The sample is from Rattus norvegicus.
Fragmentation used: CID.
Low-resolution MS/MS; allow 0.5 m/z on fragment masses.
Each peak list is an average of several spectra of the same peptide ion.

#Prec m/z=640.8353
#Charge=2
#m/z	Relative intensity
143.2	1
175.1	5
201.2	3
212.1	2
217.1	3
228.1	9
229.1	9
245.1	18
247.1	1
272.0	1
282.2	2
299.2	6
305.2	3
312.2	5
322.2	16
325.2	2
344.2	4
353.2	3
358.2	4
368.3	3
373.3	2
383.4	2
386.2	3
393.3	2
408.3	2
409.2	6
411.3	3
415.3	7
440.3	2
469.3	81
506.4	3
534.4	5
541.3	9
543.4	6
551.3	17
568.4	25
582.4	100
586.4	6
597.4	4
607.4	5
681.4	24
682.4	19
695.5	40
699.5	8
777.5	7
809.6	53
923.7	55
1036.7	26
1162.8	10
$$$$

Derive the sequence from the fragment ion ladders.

Neutral precursor mass: 1279.656 Da, from m/z 640.8353 at charge 2+.

y series (read from the C-terminus; start 19.018, water plus a proton):
y1 175.1: +156.1 = R
y2 322.2: +147.1 = F
y3 469.3: +147.1 = F
y4 582.4: +113.1 = L/I
y5 695.5: +113.1 = L/I
y6 809.6: +114.1 = N
y7 923.7: +114.1 = N
y8 1036.7: +113.0 = L/I
From the end of the y ladder to the whole peptide (MH+): 244.0 = a gap (could be D + E, or F + P, or L/I + M, or M(+15.99) + P, in either order)

The b series is read from the N-terminus and starts from a proton (1.007):
b2 245.1: +244.1 = a gap (could be D + E, or F + P, or L/I + M, or M(+15.99) + P, in either order)
b3 358.2: +113.1 = L/I
b5 586.4: +228.2 = a gap (could be D + L/I, or E + V, or M + P, or N + N, in either order)
b6 699.5: +113.1 = L/I

Partial sequence: (244.1 Da)LNNLLFFR. L stands for leucine or isoleucine, which have the same mass.

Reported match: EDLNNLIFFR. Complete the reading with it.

Gap 244.1 -> ED (244.070)
Its calculated mass is 1279.656 Da, and the precursor gives 1279.656.

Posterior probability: 99%
Assignments: 175.1 is y1 +R | 322.2 is y2 +F | 469.3 is y3 +F | 582.4 is y4 +I | 695.5 is y5 +L | 809.6 is y6 +N | 923.7 is y7 +N | 1036.7 is y8 +L | 245.1 is b2 +ED | 358.2 is b3 +L | 586.4 is b5 +NN | 699.5 is b6 +L | 305.2 is y2-17 | 228.1 is b2-17 | 568.4 is b5-18 | 681.4 is b6-18 | 217.1 is a2